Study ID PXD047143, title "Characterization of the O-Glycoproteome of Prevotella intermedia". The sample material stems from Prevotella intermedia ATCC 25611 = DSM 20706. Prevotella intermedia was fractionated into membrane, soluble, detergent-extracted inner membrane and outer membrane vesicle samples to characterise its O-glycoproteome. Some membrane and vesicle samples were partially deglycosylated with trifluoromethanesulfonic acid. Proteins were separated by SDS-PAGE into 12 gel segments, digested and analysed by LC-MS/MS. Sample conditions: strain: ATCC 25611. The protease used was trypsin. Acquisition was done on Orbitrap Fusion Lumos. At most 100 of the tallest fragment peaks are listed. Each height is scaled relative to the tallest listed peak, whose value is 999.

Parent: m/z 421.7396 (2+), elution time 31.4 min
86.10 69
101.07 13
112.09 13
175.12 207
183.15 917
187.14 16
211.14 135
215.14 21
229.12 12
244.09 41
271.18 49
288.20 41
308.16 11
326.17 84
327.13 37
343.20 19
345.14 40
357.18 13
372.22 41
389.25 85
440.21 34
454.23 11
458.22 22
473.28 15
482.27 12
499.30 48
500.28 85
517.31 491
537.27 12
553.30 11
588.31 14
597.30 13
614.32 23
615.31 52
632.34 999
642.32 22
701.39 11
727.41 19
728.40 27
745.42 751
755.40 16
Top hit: PLDQTLR
ID confidence: 0.99
Other contenders: none
Formula: C36H63N11O12; Calculated monoisotopic mass: 841.4658 Da; Intensity explained: 97%; Backbone bonds with an ion: 6 of 6; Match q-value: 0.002; Observed mass: 841.465 Da
Explained peaks:
m/z 175.12: y1
m/z 288.20: y2
m/z 389.25: y3
m/z 517.31: y4
m/z 632.34: y5
m/z 745.42: y6
m/z 211.14: b2
m/z 326.17: b3
m/z 454.23: b4
m/z 271.18: y2-NH3
m/z 372.22: y3-NH3
m/z 499.30: y4-H2O
m/z 500.28: y4-NH3
m/z 614.32: y5-H2O
m/z 615.31: y5-NH3
m/z 727.41: y6-H2O
m/z 728.40: y6-NH3
m/z 308.16: b3-H2O
m/z 537.27: b5-H2O
m/z 183.15: a2
m/z 187.14: int TL-CO
m/z 215.14: int TL
m/z 229.12: int LD
m/z 244.09: int DQ
m/z 327.13: int DQT-H2O
m/z 343.20: int QTL
m/z 345.14: int DQT
m/z 357.18: int LDQ
m/z 458.22: int LDQT
m/z 86.10: imm L/I
m/z 101.07: imm Q
m/z 112.09: imm R-NH3